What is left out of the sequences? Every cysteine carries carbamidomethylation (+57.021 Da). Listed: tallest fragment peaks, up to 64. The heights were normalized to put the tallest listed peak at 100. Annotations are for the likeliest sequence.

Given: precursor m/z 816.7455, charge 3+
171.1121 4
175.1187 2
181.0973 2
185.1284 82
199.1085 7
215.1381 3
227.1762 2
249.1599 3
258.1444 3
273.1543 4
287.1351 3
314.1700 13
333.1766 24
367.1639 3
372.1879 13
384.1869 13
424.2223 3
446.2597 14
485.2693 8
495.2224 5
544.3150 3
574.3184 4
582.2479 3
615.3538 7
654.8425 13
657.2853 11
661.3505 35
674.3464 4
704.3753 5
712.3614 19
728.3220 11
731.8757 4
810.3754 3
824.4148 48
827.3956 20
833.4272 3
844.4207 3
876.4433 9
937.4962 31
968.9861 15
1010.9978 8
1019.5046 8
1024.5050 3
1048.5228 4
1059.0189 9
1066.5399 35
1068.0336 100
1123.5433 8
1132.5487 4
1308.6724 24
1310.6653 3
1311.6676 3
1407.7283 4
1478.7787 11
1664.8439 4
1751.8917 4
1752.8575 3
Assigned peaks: int AV at 171.1121 | int PT-18 at 181.0973 | b2 at 185.1284 | int PT at 199.1085 | y2-18 at 258.1444 | int TGQ at 287.1351 | b3 at 314.1700 | y3 at 333.1766 | int K(gg)E at 372.1879 | int PTGQ at 384.1869 | y4 at 446.2597 | int K(gg)EL at 485.2693 | y5 at 574.3184 | y10^2+ at 654.8425 | y6 at 661.3505 | y11^2+ at 704.3753 | y19^3+ at 712.3614 | y7 at 824.4148 | y15^2+ at 876.4433 | y8 at 937.4962 | y17^2+ at 968.9861 | y18-17^2+ at 1010.9978 | y18^2+ at 1019.5046 | y9-18 at 1048.5228 | y19-18^2+ at 1059.0189 | y9 at 1066.5399 | y19^2+ at 1068.0336 | y20^2+ at 1132.5487 | y10 at 1308.6724 | y12 at 1478.7787 | y14 at 1664.8439 | y15 at 1751.8917
Best candidate: ALEPTGQSGEAVK(gg)ELYSQLGEK
Match confidence: 0.99
Also possible: none in contention
Molecular formula: C105H170N28O39
Precursor mass error: -1.4 ppm
Bond coverage: 16 of 21
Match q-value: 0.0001
Source protein: Negative elongation factor B (Nelfb, Q8C4Y3)
Location: 526-547
Taxon: Mus musculus
Observed mass: 2447.215 Da
Order taken from the database: A1-L2, G6-Q7, G9-E10, G20-K22

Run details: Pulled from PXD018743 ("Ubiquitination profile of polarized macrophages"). Organism(s): Mus musculus. Sample details: material: macrophages; treatment: vehicle (PBS); extract: K-ε-GG ubiquitin remnant peptide enrichment. Enzyme used for proteolysis: trypsin. Instrument and fragmentation method: Q Exactive, HCD.